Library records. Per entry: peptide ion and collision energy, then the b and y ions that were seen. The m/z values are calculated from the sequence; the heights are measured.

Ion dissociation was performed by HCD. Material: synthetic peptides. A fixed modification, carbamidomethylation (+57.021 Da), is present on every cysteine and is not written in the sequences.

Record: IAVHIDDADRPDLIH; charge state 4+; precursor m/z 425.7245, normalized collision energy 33
156.077: 999 <y(1)>
472.900: 392 <y(12)³⁺>
640.318: 122 <y(11)²⁺>
583.775: 104 <y(10)²⁺>
269.161: 65 <y(2)>
468.749: 63 <y(8)²⁺>
659.823: 44 <b(12)²⁺>
708.847: 42 <y(12)²⁺>
526.262: 39 <y(9)²⁺>
375.716: 38 <y(6)²⁺>
529.602: 38 <y(14)³⁺>
1166.544: 32 <y(10)>
185.128: 30 <b(2)>
421.256: 29 <b(4)>
505.923: 28 <y(13)³⁺>
382.245: 24 <y(3)>
594.325: 19 <y(5)>
297.666: 11 <y(5)²⁺>
1279.628: 9 <y(11)>
750.426: 9 <y(6)>
1051.517: 9 <y(9)>
716.365: 8 <b(13)²⁺>
936.490: 6 <y(8)>
433.230: 5 <y(7)²⁺>
1318.639: 5 <b(12)>
865.453: 4 <y(7)>
1106.559: 3 <b(10)>
284.197: 1 <b(3)>

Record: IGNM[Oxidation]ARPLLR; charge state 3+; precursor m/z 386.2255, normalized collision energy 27
522.293: 999 <y(9)²⁺>
493.782: 122 <y(8)²⁺>
175.119: 43 <y(1)>
498.340: 33 <y(4)>
171.113: 23 <b(2)>
363.243: 22 <y(6)²⁺>
436.760: 19 <y(7)²⁺>
869.466: 14 <b(8)>
327.724: 6 <y(5)²⁺>
330.168: 4 <b(6)²⁺>
249.674: 4 <y(4)²⁺>
288.203: 3 <y(2)>
756.382: 2 <b(7)>
285.156: 1 <b(3)>

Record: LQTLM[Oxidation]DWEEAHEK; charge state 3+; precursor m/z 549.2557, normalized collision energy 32
742.337: 999 <y(6)>
242.150: 682 <b(2)>
613.294: 598 <y(5)>
1043.443: 580 <y(8)>
595.743: 467 <y(9)²⁺>
928.416: 459 <y(7)>
147.113: 457 <y(1)>
702.809: 441 <y(11)²⁺>
413.214: 438 <y(3)>
484.251: 421 <y(4)>
1190.478: 396 <y(9)>
276.155: 217 <y(2)>
652.285: 217 <y(10)²⁺>
343.198: 189 <b(3)>
718.344: 137 <b(6)>

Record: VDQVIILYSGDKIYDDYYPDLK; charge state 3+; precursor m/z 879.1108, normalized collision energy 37
343.161: 999 <b(3)>
472.277: 908 <y(4)>
260.197: 601 <y(2)>
147.113: 258 <y(1)>
215.103: 235 <b(2)>
442.230: 206 <b(4)>
1191.520: 172 <y(9)>
635.340: 135 <y(5)>
798.403: 107 <y(6)>
913.430: 102 <y(7)>
375.224: 95 <y(3)>
555.314: 78 <b(5)>
1028.457: 78 <y(8)>
1304.604: 76 <y(10)>
1691.780: 54 <y(14)>
846.394: 43 <y(14)²⁺>

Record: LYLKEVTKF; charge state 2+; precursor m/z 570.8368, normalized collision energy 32
277.155: 999 <b(2)>
864.519: 866 <y(7)>
751.435: 572 <y(6)>
514.295: 384 <y(8)²⁺>
294.181: 326 <y(2)>
623.340: 306 <y(5)>
166.086: 273 <y(1)>
847.492: 237 <b(7)>
746.445: 235 <b(6)>
1027.582: 234 <y(8)>
432.763: 207 <y(7)²⁺>
395.229: 193 <y(3)>
647.376: 177 <b(5)>
494.297: 136 <y(4)>
390.239: 118 <b(3)>
376.221: 79 <y(6)²⁺>
488.297: 55 <b(8)²⁺>
518.334: 50 <b(4)>
424.250: 32 <b(7)²⁺>
975.587: 27 <b(8)>

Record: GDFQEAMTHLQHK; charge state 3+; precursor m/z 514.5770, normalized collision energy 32
547.774: 999 <y(9)²⁺>
147.113: 854 <y(1)>
483.253: 676 <y(8)²⁺>
763.421: 482 <y(6)>
284.172: 459 <y(2)>
662.373: 398 <y(5)>
447.734: 372 <y(7)²⁺>
525.314: 359 <y(4)>
173.056: 354 <b(2)>
412.230: 346 <y(3)>
685.338: 309 <y(11)²⁺>
611.803: 304 <y(10)²⁺>
382.214: 285 <y(6)²⁺>
894.461: 196 <y(7)>
965.499: 177 <y(8)>
320.124: 126 <b(3)>
331.690: 104 <y(5)²⁺>

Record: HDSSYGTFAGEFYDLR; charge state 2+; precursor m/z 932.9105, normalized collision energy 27
288.203: 999 <y(2)>
253.093: 892 <b(2)>
1275.600: 401 <y(11)>
1612.728: 369 <y(14)>
899.426: 276 <y(7)>
970.463: 237 <y(8)>
1577.618: 233 <b(14)>
1117.531: 200 <y(9)>
1727.755: 191 <y(15)>
590.221: 170 <b(5)>
966.395: 156 <b(9)>
340.125: 155 <b(3)>
1438.664: 150 <y(12)>
427.157: 150 <b(4)>
1525.696: 136 <y(13)>
713.362: 135 <y(5)>
1218.579: 128 <y(10)>
175.119: 128 <y(1)>
895.358: 121 <b(8)>
748.290: 112 <b(7)>
1152.459: 98 <b(11)>
647.242: 88 <b(6)>
566.293: 51 <y(4)>
403.230: 48 <y(3)>
842.404: 31 <y(6)>
1299.528: 30 <b(12)>
1690.702: 26 <b(15)>
1462.591: 25 <b(13)>
1023.417: 21 <b(10)>
864.381: 16 <y(15)²⁺>

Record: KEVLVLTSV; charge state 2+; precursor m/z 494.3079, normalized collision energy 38
205.118: 999 <y(2)>
569.366: 798 <b(5)>
118.086: 486 <y(1)>
470.297: 385 <b(4)>
357.213: 255 <b(3)>
682.450: 197 <b(6)>
258.145: 189 <b(2)>
306.166: 101 <y(3)>
783.497: 33 <b(7)>
870.529: 13 <b(8)>

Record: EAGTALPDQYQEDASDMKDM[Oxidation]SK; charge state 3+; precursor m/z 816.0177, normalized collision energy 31
952.388: 999 <y(16)²⁺>
870.370: 209 <y(7)>
1008.930: 188 <y(17)²⁺>
957.402: 158 <y(8)>
147.113: 150 <y(1)>
496.207: 148 <y(4)>
1028.439: 145 <y(9)>
201.087: 145 <b(2)>
755.343: 130 <y(6)>
755.357: 130 <b(8)>
1272.508: 129 <y(11)>
1143.466: 114 <y(10)>
846.348: 112 <y(14)²⁺>
430.193: 106 <b(5)>
1400.567: 96 <y(12)>
359.156: 77 <b(4)>
543.277: 73 <b(6)>
234.145: 70 <y(2)>
381.180: 69 <y(3)>
903.861: 65 <y(15)²⁺>
1563.630: 59 <y(13)>

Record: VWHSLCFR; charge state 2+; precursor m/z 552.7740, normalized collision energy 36
682.334: 999 <y(5)>
819.393: 606 <y(6)>
410.200: 454 <y(6)²⁺>
595.302: 257 <y(4)>
175.119: 138 <y(1)>
423.214: 110 <b(3)>
482.218: 82 <y(3)>
1005.472: 39 <y(7)>
322.187: 36 <y(2)>
286.155: 22 <b(2)>
503.240: 18 <y(7)²⁺>

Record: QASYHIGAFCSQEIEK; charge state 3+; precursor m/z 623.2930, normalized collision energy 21
733.373: 999 <y(6)>
893.403: 608 <y(7)>
834.888: 510 <y(14)²⁺>
520.740: 400 <y(8)²⁺>
447.205: 394 <y(7)²⁺>
646.341: 238 <y(5)>
641.311: 205 <y(11)²⁺>
488.238: 183 <b(9)²⁺>
276.155: 177 <y(2)>
147.113: 172 <y(1)>
1168.530: 168 <y(10)>
870.406: 166 <y(15)²⁺>
367.190: 156 <y(6)²⁺>
200.103: 154 <b(2)>
518.282: 151 <y(4)>
1040.472: 144 <y(8)>
389.239: 103 <y(3)>
350.674: 83 <b(6)²⁺>
587.257: 81 <b(5)>
709.840: 78 <y(12)²⁺>
414.704: 59 <b(8)²⁺>
568.253: 56 <b(10)²⁺>
791.372: 55 <y(13)²⁺>
1111.509: 47 <y(9)>
556.258: 42 <y(9)²⁺>
584.769: 41 <y(10)²⁺>
828.400: 38 <b(8)>
796.862: 36 <b(14)²⁺>
975.468: 35 <b(9)>
379.185: 30 <b(7)²⁺>
323.674: 28 <y(5)²⁺>
700.341: 23 <b(6)>
611.769: 18 <b(11)²⁺>
294.132: 15 <b(5)²⁺>
675.798: 14 <b(12)²⁺>